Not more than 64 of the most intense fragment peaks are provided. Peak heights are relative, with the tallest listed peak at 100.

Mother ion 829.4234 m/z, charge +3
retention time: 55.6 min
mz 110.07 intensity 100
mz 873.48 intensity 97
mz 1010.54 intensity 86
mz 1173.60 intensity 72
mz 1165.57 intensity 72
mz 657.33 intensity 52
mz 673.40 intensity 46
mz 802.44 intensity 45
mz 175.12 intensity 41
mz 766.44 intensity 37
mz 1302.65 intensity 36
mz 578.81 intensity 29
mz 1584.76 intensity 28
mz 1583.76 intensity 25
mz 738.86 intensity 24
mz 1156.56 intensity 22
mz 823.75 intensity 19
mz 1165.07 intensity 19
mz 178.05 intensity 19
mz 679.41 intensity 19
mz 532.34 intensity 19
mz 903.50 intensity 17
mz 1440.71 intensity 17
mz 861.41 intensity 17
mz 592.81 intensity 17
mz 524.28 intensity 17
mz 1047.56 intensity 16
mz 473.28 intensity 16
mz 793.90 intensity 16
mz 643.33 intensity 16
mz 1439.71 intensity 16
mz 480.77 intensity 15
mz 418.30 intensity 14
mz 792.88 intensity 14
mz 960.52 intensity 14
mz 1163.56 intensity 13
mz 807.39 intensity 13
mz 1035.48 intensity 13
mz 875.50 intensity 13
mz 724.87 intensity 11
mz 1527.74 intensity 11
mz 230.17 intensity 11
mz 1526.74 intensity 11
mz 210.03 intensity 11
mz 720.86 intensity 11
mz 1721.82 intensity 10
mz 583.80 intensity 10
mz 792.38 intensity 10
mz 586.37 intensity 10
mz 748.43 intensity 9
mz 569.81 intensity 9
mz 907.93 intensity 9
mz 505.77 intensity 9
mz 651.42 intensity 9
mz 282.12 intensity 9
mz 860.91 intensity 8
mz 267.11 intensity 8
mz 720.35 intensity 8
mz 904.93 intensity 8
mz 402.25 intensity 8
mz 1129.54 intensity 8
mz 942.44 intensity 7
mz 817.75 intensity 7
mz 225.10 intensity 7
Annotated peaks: 110.07 = immonium H | 175.12 = y1 | 225.10 = int(SH) | 267.11 = int(HE) | 282.12 = int(SHG) | 402.25 = y3 | 418.30 = b1 | 473.28 = y4 | 480.77 = b6++ | 505.77 = y9++ | 524.28 = b7++ | 532.34 = b2 | 583.80 = b8-H2O++ | 586.37 = y5 | 592.81 = b8++ | 651.42 = a3 | 657.33 = b9++ | 673.40 = y6 | 679.41 = b3 | 720.35 = y12++ | 720.86 = y12++ iso1 | 738.86 = b10++ | 748.43 = b4-H2O | 766.44 = b4 | 792.38 = y14++ | 792.88 = y14++ iso1 | 802.44 = y7 | 807.39 = b11++ | 823.75 = parent-NH3+++ | 860.91 = y15++ | 861.41 = y15++ iso1 | 873.48 = y8 | 875.50 = a5 | 903.50 = b5 | 942.44 = b14-NH3++ | 960.52 = b6 | 1010.54 = y9 | 1047.56 = b7 | 1173.60 = y10 | 1302.65 = y11 | 1439.71 = y12 | 1440.71 = y12 iso1 | 1526.74 = y13 | 1527.74 = y13 iso1 | 1583.76 = y14 | 1584.76 = y14 iso1
Possible identities:
1. [TMTpro]-LNFSHGSHEYHAESIANIR	99%
Precursor mass error: +2.4 ppm
Share of listed intensity explained: 79%
Backbone bonds with an ion: 17 of 18
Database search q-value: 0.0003
Source protein: Pyruvate kinase PKLR (Pklr, P53657)
Location: 117-135
Species: Mus musculus
Order not fixed by the main ion series: N17-I18

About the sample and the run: Species in the dataset: Acyrthosiphon pisum and Mus musculus. Proteins were digested with trypsin. How were the ions fragmented? By HCD.